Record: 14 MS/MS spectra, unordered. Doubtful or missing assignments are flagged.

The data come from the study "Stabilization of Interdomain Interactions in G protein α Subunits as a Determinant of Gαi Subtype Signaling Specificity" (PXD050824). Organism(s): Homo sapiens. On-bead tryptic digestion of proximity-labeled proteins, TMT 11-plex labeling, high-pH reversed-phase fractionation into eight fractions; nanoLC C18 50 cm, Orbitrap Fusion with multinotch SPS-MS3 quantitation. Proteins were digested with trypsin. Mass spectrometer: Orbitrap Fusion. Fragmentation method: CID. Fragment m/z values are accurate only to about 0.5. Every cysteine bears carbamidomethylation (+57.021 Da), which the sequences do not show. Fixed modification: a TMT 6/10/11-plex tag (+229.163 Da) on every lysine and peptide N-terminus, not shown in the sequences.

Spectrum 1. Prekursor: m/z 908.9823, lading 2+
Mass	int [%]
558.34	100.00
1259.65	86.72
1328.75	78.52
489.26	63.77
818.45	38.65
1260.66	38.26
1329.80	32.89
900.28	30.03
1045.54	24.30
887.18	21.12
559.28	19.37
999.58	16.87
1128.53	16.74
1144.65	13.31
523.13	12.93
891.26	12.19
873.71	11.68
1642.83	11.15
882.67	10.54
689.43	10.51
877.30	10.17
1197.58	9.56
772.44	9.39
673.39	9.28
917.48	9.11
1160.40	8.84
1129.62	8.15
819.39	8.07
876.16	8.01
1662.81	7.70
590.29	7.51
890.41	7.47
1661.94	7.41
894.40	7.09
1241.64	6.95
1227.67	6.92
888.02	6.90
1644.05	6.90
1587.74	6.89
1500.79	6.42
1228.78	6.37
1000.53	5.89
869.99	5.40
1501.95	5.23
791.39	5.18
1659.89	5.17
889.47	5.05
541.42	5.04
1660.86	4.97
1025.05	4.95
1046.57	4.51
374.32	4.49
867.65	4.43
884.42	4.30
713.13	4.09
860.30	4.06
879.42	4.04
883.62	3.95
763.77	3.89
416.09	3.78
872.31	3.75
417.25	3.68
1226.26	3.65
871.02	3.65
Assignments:
ion	m/z
b2	374.32
b3	489.26
y5-NH3	541.42
y5	558.34
y5 M+1	559.28
b4	590.29
y6	673.39
b5	689.43
y7	772.44
b6	818.45
b6 M+1	819.39
a7	889.47
precursor-H2O++	900.28
b7	917.48
y9	999.58
y9 M+1	1000.53
b8	1045.54
b8 M+1	1046.57
y10	1128.53
y10 M+1	1129.62
b9	1144.65
y11	1227.67
y11 M+1	1228.78
b10-H2O	1241.64
b10	1259.65
b10 M+1	1260.66
y12	1328.75
y12 M+1	1329.80
y14	1500.79
y14 M+1	1501.95
b14	1642.83
Sequences that fit:
- SGDTVEVQVN[Deamidated]GNLVR (99%)
Mass error: -1.6 ppm
Matched intensity: 75%
Backbone bonds with an ion: 11 of 14

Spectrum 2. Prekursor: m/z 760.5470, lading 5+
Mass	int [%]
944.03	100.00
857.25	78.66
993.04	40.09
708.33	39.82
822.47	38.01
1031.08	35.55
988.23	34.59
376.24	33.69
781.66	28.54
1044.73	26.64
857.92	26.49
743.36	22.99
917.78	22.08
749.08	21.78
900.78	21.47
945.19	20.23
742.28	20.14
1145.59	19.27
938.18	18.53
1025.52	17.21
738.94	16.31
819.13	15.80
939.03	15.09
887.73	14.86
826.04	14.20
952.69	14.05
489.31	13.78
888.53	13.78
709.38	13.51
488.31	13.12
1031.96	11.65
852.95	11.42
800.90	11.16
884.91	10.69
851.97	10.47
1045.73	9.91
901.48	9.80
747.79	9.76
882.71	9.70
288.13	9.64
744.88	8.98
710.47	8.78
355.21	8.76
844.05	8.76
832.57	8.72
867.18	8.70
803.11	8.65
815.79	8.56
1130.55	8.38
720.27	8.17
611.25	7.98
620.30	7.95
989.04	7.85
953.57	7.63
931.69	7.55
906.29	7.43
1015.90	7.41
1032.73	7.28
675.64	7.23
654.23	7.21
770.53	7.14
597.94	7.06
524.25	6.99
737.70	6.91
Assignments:
ion	m/z
y4	524.25
y5	611.25
y6	708.33
y6 M+1	709.38
b18+++	781.66
y7	822.47
y14++	844.05
b20+++	857.25
y15++ or b21+++	900.78
b6	906.29
b22+++	944.03
b23+++	993.04
b24+++	1031.08
b8-NH3 or b27+++	1130.55
Sequences that fit:
- EDTGCNLQHISDRENIDDLNMEFNPSDHPR with an M+1 precursor (50%)

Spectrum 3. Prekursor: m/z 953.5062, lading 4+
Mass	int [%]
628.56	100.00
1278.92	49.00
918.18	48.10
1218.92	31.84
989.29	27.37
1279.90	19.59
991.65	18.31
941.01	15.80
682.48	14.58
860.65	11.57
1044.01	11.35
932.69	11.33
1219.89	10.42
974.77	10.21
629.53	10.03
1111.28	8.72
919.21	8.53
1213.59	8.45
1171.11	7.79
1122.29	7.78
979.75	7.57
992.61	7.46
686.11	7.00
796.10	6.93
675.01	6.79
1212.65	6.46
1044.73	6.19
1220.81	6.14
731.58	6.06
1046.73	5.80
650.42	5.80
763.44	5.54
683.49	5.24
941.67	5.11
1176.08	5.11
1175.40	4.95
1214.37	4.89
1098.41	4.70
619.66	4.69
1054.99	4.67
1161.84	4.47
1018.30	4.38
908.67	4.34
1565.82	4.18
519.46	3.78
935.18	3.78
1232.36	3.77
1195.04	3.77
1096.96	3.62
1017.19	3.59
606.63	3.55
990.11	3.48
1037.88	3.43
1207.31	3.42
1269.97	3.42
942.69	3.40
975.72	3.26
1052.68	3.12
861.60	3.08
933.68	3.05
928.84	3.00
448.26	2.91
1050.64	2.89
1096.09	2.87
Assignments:
ion	m/z
b2	448.26
b3	519.46
y12++	628.56
b4	650.42
b8++	675.01
y6	682.48
y6 M+1	683.49
b9++	731.58
b5	763.44
b10++	796.10
b11++	860.65
b12++	918.18
y18++	932.69
y24+++	941.01
b13++	974.77
y19++	989.29
b7	991.65
b7 M+1	992.61
b25+++	1044.01
y20++	1046.73
y10-NH3	1050.64
y21++	1111.28
y23++	1232.36
b19++	1278.92
Sequences that fit:
- AFAMIIDKLEEDISSSMTN[Deamidated]STAASRPPVTLR (95%)
Mass error: +0.2 ppm
Matched intensity: 62%
Backbone bonds with an ion: 13 of 30

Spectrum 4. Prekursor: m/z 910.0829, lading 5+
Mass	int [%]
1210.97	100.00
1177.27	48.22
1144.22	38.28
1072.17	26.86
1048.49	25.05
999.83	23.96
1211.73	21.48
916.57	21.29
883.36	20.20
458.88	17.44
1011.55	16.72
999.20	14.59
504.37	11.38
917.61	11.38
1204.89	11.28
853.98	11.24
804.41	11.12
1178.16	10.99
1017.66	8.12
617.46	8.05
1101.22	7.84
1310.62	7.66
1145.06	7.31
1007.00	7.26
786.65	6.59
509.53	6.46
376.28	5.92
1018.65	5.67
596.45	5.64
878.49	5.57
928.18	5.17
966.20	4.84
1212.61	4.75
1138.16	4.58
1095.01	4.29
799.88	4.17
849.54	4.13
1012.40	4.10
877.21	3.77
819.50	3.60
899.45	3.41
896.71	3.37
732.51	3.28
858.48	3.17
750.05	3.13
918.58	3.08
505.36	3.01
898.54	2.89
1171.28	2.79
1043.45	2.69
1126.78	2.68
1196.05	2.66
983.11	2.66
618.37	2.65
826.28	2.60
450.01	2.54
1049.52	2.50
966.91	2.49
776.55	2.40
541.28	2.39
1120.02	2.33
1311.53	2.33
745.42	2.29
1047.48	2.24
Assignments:
ion	m/z
y6++	458.88
y2	504.37
y2 M+1	505.36
y3	617.46
y3 M+1	618.37
y4	732.51
b6	776.55
y5	819.50
y14++	883.36
y6-H2O	898.54
y6	916.57
y6 M+1	917.61
y7	1017.66
y7 M+1	1018.65
b23+++	1048.49
b24+++	1072.17
b17++	1126.78
b26+++	1144.22
b27+++	1177.27
b28+++	1210.97
Sequences that fit:
- SSSTALTTNVTEQTEKDGDKDVFASEVTPSDLQK with an M+1 precursor (95%)
Matched intensity: 57%
Backbone bonds with an ion: 12 of 33

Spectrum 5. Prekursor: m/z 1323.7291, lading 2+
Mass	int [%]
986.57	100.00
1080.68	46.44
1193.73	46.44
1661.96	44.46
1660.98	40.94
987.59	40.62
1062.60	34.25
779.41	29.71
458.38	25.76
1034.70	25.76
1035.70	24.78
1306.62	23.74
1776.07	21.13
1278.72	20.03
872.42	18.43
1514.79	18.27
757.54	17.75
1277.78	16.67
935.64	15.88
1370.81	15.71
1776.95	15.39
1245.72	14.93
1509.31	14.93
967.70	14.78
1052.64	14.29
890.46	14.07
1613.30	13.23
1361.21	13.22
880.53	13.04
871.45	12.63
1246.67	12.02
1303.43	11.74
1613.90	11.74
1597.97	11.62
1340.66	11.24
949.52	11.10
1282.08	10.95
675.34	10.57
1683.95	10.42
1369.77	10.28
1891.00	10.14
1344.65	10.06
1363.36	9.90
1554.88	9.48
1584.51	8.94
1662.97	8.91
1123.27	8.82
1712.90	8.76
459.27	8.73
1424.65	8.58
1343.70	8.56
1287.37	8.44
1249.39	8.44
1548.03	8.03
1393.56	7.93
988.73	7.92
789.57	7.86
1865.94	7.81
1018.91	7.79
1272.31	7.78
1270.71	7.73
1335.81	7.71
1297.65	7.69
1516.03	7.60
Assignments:
ion	m/z
b2	458.38
b2 M+1	459.27
y4	675.34
b4	757.54
b5	871.45
y6	935.64
b6	986.57
b6 M+1	987.59
y7	1034.70
b9	1270.71
y9	1277.78
b10	1369.77
y13	1660.98
y13 M+1	1661.96
a13	1683.95
y14	1776.07
y14 M+1	1776.95
Sequences that fit:
- IDLWNN[Deamidated]GNLVQDVFLGEIK (95%)
Mass error: -1.3 ppm
Matched intensity: 39%
Backbone bonds with an ion: 9 of 18

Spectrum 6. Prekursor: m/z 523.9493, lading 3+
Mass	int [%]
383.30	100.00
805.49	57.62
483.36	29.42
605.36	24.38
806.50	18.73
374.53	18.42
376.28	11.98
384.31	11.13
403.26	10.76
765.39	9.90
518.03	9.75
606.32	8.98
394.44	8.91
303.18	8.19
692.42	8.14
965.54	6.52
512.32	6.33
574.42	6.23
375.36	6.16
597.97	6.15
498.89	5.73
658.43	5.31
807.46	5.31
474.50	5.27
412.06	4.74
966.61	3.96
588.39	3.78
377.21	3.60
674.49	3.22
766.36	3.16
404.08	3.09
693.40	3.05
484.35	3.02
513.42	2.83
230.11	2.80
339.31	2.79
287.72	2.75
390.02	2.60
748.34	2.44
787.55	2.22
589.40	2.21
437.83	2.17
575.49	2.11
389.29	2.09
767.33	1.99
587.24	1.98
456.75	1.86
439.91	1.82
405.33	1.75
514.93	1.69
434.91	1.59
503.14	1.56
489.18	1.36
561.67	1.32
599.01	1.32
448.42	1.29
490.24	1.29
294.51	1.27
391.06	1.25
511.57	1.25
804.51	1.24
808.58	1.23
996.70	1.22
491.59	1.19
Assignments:
ion	m/z
y3++ or b3++	303.18
y1	376.28
y1 M+1	377.21
y4++	383.30
b5-H2O++	394.44
b5++	403.26
y6++ or b6++	483.36
precursor-H2O+++	518.03
b8++	597.97
y3 or b3	605.36
b4	692.42
b4 M+1	693.40
y4-NH3	748.34
y4	765.39
y4 M+1	766.36
b5-H2O	787.55
b5	805.49
b5 M+1	806.50
Sequences that fit:
- LFDSICNN[Deamidated]K (85%)
- LFDSICN[Deamidated]NK (10%)
Mass error: -0.9 ppm
Matched intensity: 67%
Backbone bonds with an ion: 3 of 8

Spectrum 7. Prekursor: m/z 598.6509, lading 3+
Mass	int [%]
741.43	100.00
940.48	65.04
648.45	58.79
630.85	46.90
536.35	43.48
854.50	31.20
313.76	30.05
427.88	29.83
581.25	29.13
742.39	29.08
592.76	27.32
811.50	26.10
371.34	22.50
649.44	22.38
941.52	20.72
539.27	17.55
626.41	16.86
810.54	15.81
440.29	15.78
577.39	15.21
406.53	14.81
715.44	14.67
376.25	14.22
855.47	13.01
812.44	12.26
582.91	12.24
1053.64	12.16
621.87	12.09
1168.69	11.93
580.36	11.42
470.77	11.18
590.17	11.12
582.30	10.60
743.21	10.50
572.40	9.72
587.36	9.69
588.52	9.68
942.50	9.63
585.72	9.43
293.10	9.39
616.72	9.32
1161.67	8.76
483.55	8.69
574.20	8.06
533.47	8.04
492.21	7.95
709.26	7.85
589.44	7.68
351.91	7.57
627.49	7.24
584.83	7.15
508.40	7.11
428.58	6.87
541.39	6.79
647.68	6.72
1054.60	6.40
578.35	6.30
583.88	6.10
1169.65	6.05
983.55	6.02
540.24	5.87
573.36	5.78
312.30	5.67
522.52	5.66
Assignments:
ion	m/z
y2	312.30
y5++	313.76
y6++	371.34
y7++	427.88
y3	440.29
b6++	470.77
y8++	492.21
y4	539.27
y4 M+1	540.24
y9++	574.20
b3	577.39
b3 M+1	578.35
b8++	584.83
precursor-H2O+++	592.76
y5	626.41
y5 M+1	627.49
b4	648.45
b4 M+1	649.44
y6	741.43
y6 M+1	742.39
b12++	810.54
b5	811.50
b5 M+1	812.44
y7	854.50
y7 M+1	855.47
b6	940.48
b6 M+1	941.52
y8	983.55
b7	1053.64
b7 M+1	1054.60
b8	1168.69
b8 M+1	1169.65
Sequences that fit:
- AYIAYELN[Deamidated]SVQHR (99%)
Mass error: -0.1 ppm
Matched intensity: 63%
Backbone bonds with an ion: 10 of 12

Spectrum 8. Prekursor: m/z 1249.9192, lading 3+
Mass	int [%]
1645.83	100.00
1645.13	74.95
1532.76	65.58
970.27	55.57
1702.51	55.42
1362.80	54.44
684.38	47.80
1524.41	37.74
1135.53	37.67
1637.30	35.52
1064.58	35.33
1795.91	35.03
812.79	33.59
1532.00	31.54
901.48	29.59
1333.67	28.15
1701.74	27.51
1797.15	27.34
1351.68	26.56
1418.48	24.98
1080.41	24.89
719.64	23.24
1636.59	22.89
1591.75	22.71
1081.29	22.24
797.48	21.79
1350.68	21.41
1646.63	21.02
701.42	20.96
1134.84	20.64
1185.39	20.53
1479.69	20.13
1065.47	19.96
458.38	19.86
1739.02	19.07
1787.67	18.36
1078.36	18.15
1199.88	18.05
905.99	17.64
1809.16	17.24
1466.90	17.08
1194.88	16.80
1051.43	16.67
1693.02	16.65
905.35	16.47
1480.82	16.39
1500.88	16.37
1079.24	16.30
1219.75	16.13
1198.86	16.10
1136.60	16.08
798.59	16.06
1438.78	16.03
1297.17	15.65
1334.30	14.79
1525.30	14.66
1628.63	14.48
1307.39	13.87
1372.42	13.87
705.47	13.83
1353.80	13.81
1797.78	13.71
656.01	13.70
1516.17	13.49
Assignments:
ion	m/z
b2	458.38
b4	684.38
b10++	719.64
b5	797.48
b12++	812.79
y7	901.48
b14++	905.35
b15++	970.27
y8	1064.58
y8 M+1	1065.47
b18++ or y29+++	1134.84
y9	1135.53
y9 M+1	1136.60
b19++	1198.86
y21++	1219.75
b21-H2O++	1297.17
y11	1350.68
b24++	1466.90
y26++	1532.00
y13	1591.75
y28++	1645.13
y29++	1701.74
Sequences that fit:
- DIPELPEREEGEGEESELQNTAYSNWNQPR with an M+2 precursor (85%)
- DIPELPEREEGEGEESELQ[Deamidated]NTAYSNWNQPR with an M+1 precursor (5%)
Matched intensity: 38%
Backbone bonds with an ion: 15 of 29

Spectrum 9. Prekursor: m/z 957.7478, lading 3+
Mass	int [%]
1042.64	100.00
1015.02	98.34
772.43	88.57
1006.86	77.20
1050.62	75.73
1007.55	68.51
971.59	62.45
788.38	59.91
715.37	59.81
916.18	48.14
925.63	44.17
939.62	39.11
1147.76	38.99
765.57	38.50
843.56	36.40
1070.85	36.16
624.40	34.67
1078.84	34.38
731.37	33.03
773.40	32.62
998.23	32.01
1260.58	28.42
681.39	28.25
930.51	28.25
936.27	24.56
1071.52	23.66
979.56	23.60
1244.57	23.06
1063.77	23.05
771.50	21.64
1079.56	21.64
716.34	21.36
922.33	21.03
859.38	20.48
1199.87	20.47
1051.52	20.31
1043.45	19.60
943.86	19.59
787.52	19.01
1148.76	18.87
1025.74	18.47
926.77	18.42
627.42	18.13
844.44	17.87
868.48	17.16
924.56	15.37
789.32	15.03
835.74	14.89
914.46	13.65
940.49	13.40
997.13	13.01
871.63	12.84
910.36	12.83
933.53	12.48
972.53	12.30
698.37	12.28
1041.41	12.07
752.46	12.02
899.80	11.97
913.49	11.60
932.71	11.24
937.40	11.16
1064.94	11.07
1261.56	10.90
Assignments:
ion	m/z
y6	731.37
y7	788.38
y7 M+1	789.32
y8	859.38
b13++	871.63
b5-H2O or y9-NH3	913.49
y9	930.51
b14++	936.27
b16++	1006.86
b17++	1042.64
b18++	1070.85
b8	1244.57
Sequences that fit:
- FSFCCSPEPEAEAEAAAGP[Oxidation]GPCER (25%)

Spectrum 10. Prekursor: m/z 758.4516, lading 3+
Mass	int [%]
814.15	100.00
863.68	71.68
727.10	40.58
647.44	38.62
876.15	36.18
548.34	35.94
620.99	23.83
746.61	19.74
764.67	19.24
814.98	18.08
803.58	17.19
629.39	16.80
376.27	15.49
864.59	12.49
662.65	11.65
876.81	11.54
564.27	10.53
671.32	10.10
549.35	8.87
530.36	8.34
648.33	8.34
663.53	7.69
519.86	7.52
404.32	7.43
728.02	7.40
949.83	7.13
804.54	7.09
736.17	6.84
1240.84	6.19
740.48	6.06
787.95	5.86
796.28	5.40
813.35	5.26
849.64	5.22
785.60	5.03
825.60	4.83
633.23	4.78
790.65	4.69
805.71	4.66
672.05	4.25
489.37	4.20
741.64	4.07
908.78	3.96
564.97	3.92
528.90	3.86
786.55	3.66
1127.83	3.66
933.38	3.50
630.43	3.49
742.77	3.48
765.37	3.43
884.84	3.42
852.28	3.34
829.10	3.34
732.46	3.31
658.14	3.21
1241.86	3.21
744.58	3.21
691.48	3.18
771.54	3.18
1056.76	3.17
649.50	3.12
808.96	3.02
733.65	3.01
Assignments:
ion	m/z
y1	376.27
y3-H2O	530.36
y3	548.34
y3 M+1	549.35
b9++	564.27
b10++	620.99
y4-H2O	629.39
y4	647.44
y4 M+1	648.33
b11-H2O++	662.65
b11++	671.32
b12-H2O++	727.10
b12++	736.17
y5	746.61
b13++	764.67
b5	771.54
y6	803.58
y6 M+1	804.54
b14++	814.15
b15++	863.68
b8	1056.76
b9	1127.83
b10	1240.84
b10 M+1	1241.86
Sequences that fit:
- SVLLELTAALTEGVVN[Deamidated]GK (95%)
Mass error: +1.5 ppm
Matched intensity: 67%
Backbone bonds with an ion: 10 of 17

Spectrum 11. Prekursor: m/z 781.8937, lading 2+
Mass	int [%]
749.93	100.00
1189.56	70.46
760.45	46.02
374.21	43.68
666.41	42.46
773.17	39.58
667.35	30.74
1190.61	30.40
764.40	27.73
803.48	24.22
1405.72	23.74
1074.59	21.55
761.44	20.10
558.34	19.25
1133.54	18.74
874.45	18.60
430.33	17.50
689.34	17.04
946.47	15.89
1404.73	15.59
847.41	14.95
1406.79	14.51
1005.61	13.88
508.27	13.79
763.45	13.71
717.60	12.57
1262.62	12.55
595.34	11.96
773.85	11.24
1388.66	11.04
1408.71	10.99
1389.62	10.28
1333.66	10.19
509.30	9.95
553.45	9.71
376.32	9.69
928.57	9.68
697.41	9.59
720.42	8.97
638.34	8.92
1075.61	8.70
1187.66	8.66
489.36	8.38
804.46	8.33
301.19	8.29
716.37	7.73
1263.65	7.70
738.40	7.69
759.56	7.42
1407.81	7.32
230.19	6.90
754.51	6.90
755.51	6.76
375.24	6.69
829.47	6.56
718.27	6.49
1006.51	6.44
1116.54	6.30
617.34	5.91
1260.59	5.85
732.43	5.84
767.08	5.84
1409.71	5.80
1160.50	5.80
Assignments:
ion	m/z
b1	301.19
y3	374.21
y3 M+1	375.24
b2	430.33
y4	489.36
b3	558.34
y5	617.34
b4	689.34
y6	716.37
a5	732.43
b5	760.45
b5 M+1	761.44
precursor-H2O++	773.17
y7	803.48
y7 M+1	804.46
b6-H2O	829.47
b6	847.41
y8	874.45
b7-H2O	928.57
b7	946.47
y9	1005.61
y9 M+1	1006.51
b8	1074.59
b8 M+1	1075.61
y10-NH3	1116.54
y10	1133.54
b9	1189.56
b9 M+1	1190.61
b10	1260.59
y11	1262.62
y11 M+1	1263.65
b11	1388.66
b11 M+1	1389.62
Sequences that fit:
- AEQMASVQN[Deamidated]AQR (99%)
Mass error: +0.4 ppm
Matched intensity: 55%
Backbone bonds with an ion: 11 of 11

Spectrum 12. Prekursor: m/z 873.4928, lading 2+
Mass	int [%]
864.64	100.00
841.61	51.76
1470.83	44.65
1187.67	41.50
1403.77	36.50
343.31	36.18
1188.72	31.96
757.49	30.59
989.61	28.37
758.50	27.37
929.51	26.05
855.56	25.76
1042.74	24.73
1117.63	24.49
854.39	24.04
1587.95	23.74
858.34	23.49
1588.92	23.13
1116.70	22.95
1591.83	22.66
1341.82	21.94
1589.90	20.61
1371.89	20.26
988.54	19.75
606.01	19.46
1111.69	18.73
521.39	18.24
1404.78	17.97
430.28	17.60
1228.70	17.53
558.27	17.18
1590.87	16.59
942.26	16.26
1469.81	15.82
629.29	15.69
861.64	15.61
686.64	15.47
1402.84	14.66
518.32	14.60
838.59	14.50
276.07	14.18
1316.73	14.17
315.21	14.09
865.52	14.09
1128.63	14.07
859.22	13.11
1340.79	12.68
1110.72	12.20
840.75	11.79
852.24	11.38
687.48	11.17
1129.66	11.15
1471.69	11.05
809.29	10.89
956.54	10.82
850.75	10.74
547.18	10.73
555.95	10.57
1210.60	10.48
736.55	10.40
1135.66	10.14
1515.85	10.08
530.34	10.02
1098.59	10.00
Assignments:
ion	m/z
y2	276.07
a1	315.21
b1	343.31
b2	430.28
y4	518.32
a3	530.34
b3	558.27
b4	629.29
b5	757.49
y9	988.54
y10-H2O	1098.59
b9-H2O	1110.72
b9-NH3	1111.69
y10	1116.70
b9	1128.63
b9 M+1	1129.66
y11	1187.67
y11 M+1	1188.72
b11	1340.79
y13	1402.84
b12	1469.81
Sequences that fit:
- LSQAQGNLSVLETR with an M+1 precursor (55%)
- LSQAQGN[Deamidated]LSVLETR (25%)
- LSQAQ[Deamidated]GNLSVLETR (15%)

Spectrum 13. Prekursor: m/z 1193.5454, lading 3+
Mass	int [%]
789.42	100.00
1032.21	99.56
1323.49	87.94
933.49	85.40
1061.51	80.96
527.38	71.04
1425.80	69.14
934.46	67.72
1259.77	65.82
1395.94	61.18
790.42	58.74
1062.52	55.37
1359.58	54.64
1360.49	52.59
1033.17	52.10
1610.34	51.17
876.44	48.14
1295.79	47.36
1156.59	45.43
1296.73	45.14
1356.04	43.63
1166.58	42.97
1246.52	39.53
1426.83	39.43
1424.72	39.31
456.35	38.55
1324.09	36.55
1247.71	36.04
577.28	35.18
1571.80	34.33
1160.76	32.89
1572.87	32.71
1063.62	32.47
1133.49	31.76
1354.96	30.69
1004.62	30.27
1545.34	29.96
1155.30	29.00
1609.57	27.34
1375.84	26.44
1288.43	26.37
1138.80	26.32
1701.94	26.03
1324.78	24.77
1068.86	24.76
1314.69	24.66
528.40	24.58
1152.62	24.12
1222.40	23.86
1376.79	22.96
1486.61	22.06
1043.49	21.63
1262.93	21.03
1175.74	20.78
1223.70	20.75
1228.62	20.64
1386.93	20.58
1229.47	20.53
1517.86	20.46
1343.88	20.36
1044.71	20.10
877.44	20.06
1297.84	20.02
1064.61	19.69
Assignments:
ion	m/z
b2	456.35
b3	527.38
b3 M+1	528.40
y5	577.28
y7	789.42
y7 M+1	790.42
y8	876.44
y8 M+1	877.44
y9	933.49
y11-H2O	1043.49
y11	1061.51
y11 M+1	1062.52
y14-H2O	1228.62
y14	1246.52
y14 M+1	1247.71
b21++	1259.77
b22++	1288.43
b23-H2O++	1314.69
b23++	1323.49
b25-H2O++	1386.93
b25++	1395.94
b11	1425.80
b11 M+1	1426.83
y29-H2O++	1517.86
b28++	1545.34
b13	1701.94
Sequences that fit:
- ILAPGEEEN[Deamidated]LEFEEDEEEGGAGAGSPDSFPAR (65%)
- ILAPGEEENLEFEEDEEEGGAGAGSPDSFPAR with an M+1 precursor (5%)

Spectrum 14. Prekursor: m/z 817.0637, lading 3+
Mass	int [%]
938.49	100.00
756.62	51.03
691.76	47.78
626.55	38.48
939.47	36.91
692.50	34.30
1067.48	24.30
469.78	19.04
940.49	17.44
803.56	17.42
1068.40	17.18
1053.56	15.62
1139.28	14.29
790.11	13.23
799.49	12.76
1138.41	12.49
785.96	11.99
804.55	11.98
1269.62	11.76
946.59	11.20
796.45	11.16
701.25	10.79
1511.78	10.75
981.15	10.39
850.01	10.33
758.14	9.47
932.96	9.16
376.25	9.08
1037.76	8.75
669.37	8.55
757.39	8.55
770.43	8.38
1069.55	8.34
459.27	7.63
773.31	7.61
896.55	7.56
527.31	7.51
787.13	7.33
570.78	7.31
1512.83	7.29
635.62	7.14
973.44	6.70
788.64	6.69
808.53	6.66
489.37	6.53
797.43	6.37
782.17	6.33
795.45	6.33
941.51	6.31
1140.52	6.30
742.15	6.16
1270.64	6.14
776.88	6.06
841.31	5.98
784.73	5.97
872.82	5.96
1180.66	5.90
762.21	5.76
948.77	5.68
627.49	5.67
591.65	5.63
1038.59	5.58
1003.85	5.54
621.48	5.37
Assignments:
ion	m/z
y8++	469.78
b9-H2O++	626.55
y5	669.37
b10++	691.76
b11++	756.62
y6	770.43
y7	841.31
y8	938.49
y8 M+1	939.47
b15-H2O++	946.59
b7	1053.56
y9	1067.48
y9 M+1	1068.40
b18++	1138.41
y10	1180.66
b9	1269.62
b9 M+1	1270.64
b11	1511.78
b11 M+1	1512.83
Sequences that fit:
- VN[Deamidated]GEYFLSELEPATEYMAR (85%)
Mass error: -1.2 ppm
Matched intensity: 52%
Backbone bonds with an ion: 8 of 18